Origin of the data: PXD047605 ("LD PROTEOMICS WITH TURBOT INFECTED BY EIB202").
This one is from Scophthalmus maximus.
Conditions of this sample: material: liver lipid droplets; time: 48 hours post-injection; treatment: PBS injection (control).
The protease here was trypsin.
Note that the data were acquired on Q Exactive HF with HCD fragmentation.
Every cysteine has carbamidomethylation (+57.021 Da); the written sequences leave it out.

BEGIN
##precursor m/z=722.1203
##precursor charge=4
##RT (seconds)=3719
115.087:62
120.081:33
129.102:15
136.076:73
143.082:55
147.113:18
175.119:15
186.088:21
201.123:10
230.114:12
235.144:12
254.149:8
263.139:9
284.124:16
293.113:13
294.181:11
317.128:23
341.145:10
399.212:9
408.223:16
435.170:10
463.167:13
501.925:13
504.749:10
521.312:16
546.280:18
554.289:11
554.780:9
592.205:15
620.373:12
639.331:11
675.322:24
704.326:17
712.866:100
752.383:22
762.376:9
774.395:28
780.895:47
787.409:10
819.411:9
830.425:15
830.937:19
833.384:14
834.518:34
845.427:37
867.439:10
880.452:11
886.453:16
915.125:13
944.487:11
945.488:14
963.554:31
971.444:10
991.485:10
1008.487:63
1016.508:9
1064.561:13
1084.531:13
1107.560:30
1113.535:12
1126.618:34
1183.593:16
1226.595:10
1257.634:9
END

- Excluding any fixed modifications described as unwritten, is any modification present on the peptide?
  No, none.

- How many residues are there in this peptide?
  28 amino acid residues.

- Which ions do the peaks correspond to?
  175.119 (y1 +R), 399.212 (y3 +SH), 546.280 (y4 +F), 774.395 (y6 +VE), 845.427 (y7 +A), 1008.487 (y8 +Y), 504.749 (y8++), 1107.560 (y9 +V), 554.289 (y9++), 639.331 (y11++ +GL), 752.383 (y13++ +PE), 501.925 (y13+++), 780.895 (y14++ +G), 830.425 (y15++ +V), 944.487 (y17++ +DI), 915.125 (y26+++), 143.082 (b2 +AA), 230.114 (b3 +S), 675.322 (b8), 1113.535 (b12), 1226.595 (b13 +I), 115.087 (a2), 201.123 (internal-TV), 235.144 (internal-VY-CO), 254.149 (internal-VGP), 263.139 (internal-VY), 284.124 (internal-GPE), 341.145 (internal-GPEG), 120.081 (imm F), 136.076 (imm Y)

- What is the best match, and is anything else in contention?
  AASGTTVSHVSDIVGPEGLVYAVEFSHR
Match confidence: near certain, 99%
Other possibilities: none

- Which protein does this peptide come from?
  rRNA 2'-O-methyltransferase fibrillarin (SMAX5B_013702, A0A2U9AZU2), residues 676 to 703; number of other genes with the same peptide: 2.

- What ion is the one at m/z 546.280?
  For m/z 546.280, the assignment is y4: the last 4 residues (FSHR), charge 1+.